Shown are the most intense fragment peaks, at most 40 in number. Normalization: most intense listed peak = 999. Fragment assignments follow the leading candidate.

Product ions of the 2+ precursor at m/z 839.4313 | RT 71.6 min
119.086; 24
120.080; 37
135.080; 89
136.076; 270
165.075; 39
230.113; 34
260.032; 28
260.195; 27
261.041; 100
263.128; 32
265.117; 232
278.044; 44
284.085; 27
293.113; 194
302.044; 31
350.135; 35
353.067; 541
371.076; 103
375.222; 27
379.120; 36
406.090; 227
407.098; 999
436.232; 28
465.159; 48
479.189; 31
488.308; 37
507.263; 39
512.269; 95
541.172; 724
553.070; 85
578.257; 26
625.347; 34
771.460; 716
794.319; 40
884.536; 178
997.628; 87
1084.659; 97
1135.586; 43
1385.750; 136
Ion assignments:
260.195  y2 +LK
375.222  y3 +D
488.308  y4 +L
771.460  y7 +PSV
884.536  y8 +I
997.628  y9 +L
1084.659  y10 +S
1385.750  y13 +GDE
293.113  b2 +YE
350.135  b3 +G
465.159  b4 +D
794.319  b7 +ESL
265.117  a2
512.269  int(PSVLD)
136.076  imm(Y)
Candidate: YEGDESLIPSVLDLK (99%)
Modifications: none
Mass error: -1.7 ppm
Matched intensity: 39%
Bonds covered: 10 of 14
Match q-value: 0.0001
Source protein: rDNA transcriptional regulator POL5 (POL5, P39985)
Species: Saccharomyces cerevisiae

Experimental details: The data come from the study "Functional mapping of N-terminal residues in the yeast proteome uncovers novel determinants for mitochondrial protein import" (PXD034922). The sample is from Saccharomyces cerevisiae. The sample: strain: BY4741; material: cells; genotype: ARD1-protein A tagged; treatment: bait Ard1p (NatA); extract: IgG affinity purification of translating ribosomes (sel-TRAP). Proteolytic enzyme: trypsin. Instrument: Q Exactive, HCD.